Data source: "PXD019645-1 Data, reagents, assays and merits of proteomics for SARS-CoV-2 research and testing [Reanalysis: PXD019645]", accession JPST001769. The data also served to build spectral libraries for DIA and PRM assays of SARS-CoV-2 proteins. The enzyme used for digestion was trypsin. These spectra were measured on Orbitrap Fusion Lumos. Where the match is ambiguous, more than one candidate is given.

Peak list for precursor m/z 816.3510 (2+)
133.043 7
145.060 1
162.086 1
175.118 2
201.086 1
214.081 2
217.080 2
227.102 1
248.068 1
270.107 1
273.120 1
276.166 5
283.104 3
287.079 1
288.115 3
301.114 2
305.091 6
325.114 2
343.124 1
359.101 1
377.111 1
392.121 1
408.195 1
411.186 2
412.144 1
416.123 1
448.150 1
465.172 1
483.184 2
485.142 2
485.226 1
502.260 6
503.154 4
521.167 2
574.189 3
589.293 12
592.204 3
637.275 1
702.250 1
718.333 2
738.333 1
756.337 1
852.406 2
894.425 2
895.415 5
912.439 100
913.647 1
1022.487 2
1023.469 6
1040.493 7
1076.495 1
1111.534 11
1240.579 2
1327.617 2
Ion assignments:
imm. C(cam) 133.043
b2 145.060
y1 175.118
internal EA 201.086
internal SE 217.080
internal PE 227.102
internal C(+57.02)S 248.068
y2 276.166
b3-H2O 287.079
b3 305.091
internal C(+57.02)SE-H2O 359.101
internal C(+57.02)SE 377.111
b4 392.121
y7++ 408.195
internal PPES 411.186
internal C(+57.02)SEA 448.150
y4-NH3 485.226
y4 502.260
b5-H2O 503.154
b5 521.167
b6-H2O 574.189
y5 589.293
b6 592.204
b7-H2O 702.250
y6 718.333
y8-H2O 894.425
y8-NH3 895.415
y8 912.439
y9-H2O 1022.487
y9-NH3 1023.469
y9 1040.493
y10 1111.534
y11 1240.579
y12 1327.617
Plausible peptides: {"SGC(+57.02)SEAQPPESPETR": "99%"}
PTMs: carbamidomethylation on C3
Formula: C64H102N20O28S
Error: -1.1 ppm
Matched intensity: 87%
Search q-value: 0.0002
Measured neutral mass: 1630.687 Da